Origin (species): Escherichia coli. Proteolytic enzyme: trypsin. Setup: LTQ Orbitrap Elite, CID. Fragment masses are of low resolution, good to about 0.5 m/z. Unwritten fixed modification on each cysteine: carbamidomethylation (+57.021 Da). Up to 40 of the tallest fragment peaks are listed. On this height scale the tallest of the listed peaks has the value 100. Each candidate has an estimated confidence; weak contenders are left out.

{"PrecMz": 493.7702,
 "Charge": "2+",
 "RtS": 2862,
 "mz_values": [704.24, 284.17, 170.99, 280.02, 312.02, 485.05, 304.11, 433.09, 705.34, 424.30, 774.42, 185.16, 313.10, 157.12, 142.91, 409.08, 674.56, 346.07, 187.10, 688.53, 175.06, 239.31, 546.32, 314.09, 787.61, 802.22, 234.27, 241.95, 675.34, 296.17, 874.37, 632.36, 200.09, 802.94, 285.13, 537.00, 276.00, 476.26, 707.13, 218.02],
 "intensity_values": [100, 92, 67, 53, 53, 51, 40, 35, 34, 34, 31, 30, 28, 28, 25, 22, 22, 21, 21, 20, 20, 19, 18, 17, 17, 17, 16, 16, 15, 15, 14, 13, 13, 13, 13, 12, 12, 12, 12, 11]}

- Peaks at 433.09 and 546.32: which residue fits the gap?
  The peaks are 113.23 apart, matching leucine or isoleucine (L/I) with residue mass 113.08.

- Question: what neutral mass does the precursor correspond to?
  It is 985.526 Da, since (m/z − 1.00728) × 2 gives that value.

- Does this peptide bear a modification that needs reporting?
  No, none.

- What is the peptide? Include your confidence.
  QALQLEER - high

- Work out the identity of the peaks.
  157.12 y1-H2O, 175.06 y1, 200.09 b2, 296.17 b3-NH3, 304.11 y2, 433.09 y3, 485.05 precursor-H2O++, 546.32 y4, 787.61 y6